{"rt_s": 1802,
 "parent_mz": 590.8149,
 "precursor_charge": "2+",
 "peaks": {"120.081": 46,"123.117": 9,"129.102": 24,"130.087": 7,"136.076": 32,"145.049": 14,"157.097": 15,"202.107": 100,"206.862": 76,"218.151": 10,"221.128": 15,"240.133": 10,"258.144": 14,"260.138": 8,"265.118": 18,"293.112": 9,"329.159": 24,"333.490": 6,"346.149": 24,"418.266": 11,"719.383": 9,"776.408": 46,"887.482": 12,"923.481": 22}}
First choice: VGTFGSVDSLAK (99%)
Chemical formula: C52H85N13O18 | Precursor mass error: +1.4 ppm | Source protein: Bacteriochlorophyll synthase, 43 kDa subunit (PF0454, Q8U3L2) | Species: Pyrococcus furiosus
Fragment annotation:
120.081 → Imm-F
129.102 → a2
130.087 → y1-NH3
157.097 → b2
218.151 → y2
240.133 → b3-H2O
258.144 → b3
418.266 → y4
719.383 → y7
776.408 → y8
923.481 → y9

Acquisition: Sample species: Pyrococcus furiosus. Sample conditions: material: His-tag affinity eluate from cell lysate; genotype: His-tagged rpoD (RNA polymerase subunit D); treatment: pulldown bait: His-tagged RNA polymerase; time: 12 hours growth; medium: half-strength SME with yeast extract, peptone, pyruvate; setting: 95 °C, anaerobic. The peptides come from proteins digested with trypsin. MS instrument: Q Exactive HF.